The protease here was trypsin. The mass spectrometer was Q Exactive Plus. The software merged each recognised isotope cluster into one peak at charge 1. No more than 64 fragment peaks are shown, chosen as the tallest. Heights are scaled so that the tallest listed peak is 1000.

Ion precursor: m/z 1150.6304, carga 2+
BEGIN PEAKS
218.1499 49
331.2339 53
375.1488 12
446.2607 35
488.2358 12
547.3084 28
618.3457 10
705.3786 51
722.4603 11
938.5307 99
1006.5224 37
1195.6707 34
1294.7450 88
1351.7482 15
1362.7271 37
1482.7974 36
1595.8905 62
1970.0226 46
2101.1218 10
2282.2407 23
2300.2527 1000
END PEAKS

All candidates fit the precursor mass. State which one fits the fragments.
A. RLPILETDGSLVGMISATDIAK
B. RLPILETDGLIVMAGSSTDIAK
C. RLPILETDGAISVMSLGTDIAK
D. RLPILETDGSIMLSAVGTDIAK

A
Series b and y, matched ions: 16 for A, 8 for B, 8 for C and 9 for D.

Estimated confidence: secure, 99%
Matched peaks: y2 218.15; y3 331.23; y4 446.26; y5 547.31; y6 618.35; y7 705.38; y10 1006.52; y14 1362.73; b6 722.46; b8 938.53; b11 1195.67; b12 1294.75; b13 1351.75; b14 1482.80; b15 1595.89; b19 1970.02; precursor 2300.25; internal SATD 375.15